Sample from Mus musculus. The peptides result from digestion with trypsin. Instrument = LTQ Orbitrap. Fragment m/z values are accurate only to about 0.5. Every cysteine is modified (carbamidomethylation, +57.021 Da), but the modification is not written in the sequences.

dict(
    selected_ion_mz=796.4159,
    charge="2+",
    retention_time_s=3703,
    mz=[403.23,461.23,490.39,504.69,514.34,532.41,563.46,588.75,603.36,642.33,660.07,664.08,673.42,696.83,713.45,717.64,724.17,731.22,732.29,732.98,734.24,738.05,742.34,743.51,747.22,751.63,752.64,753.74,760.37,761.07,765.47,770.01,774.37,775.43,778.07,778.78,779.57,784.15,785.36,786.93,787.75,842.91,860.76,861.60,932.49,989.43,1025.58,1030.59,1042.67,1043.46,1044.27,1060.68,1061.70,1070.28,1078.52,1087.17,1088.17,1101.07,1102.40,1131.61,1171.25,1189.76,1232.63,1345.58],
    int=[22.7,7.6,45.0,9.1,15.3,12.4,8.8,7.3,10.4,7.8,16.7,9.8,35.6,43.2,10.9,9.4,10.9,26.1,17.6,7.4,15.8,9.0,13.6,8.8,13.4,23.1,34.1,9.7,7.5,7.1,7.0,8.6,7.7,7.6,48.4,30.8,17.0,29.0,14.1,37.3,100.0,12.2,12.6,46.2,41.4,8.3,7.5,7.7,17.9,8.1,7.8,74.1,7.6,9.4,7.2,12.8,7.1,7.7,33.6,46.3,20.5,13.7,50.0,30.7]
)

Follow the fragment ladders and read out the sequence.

The precursor has m/z 796.4159 and charge 2+, which gives a neutral mass of 1590.817 Da.

We read the y series from the C-terminus, starting from water plus a proton (19.018):
y ion 403.23: +384.21 = a gap (residues unknown)
y ion 490.39: +87.16 = S
y ion 603.36: +112.97 = L/I
y ion 861.60: +258.24 = maybe E + E
y ion 932.49: +70.89 = A
y ion 1060.68: +128.19 = K/Q
y ion 1131.61: +70.93 = A
y ion 1232.63: +101.02 = T
y ion 1345.58: +112.95 = L/I
Remainder from the last y ion to MH+: 246.24 = a gap consistent with D + M, or F + V, or M(+15.99) + V

The b-ion series, read from the N-terminus, with a start of 1.007 (one proton):
b ion 461.23: +460.22 = a gap (residues unknown)
b ion 532.41: +71.18 = A
b ion 731.22: +198.81 = a gap consistent with A + K/Q
b ion 989.43: +258.21 = maybe E + E
b ion 1102.40: +112.97 = L/I
b ion 1189.76: +87.36 = S
Last b ion to MH+ minus water: 384.05 = a gap (residues unknown)

Putting the steps together: <246.24>LTA(K/Q)A<258.21>LS<384.21>. This is not a full sequence. L stands for leucine or isoleucine, which have the same mass.

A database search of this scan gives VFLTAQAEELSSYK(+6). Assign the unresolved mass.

246.24 = VF (calculated 246.137)
258.21 = EE (calculated 258.085)
384.21 = SYK(+6) (calculated 384.210)
Its calculated mass is 1590.824 Da, and the precursor gives 1590.817.

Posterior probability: 99%
Interpreted peaks:
m/z 787.75: p-H2O²⁺
m/z 1060.68: y9
m/z 1232.63: y11
m/z 1131.61: y10
m/z 861.60: y7
m/z 490.39: y4
m/z 932.49: y8
m/z 673.42: y12²⁺
m/z 1102.40: b10
m/z 1345.58: y12
m/z 731.22: b7
m/z 403.23: y3
m/z 514.34: b5-H2O
m/z 1189.76: b11
m/z 747.22: y13²⁺
m/z 532.41: b5
m/z 713.45: b7-H2O
m/z 603.36: y5
m/z 738.05: y13-H2O²⁺
m/z 989.43: b9
m/z 642.33: b6-H2O
m/z 1061.70: y9 iso1
m/z 461.23: b4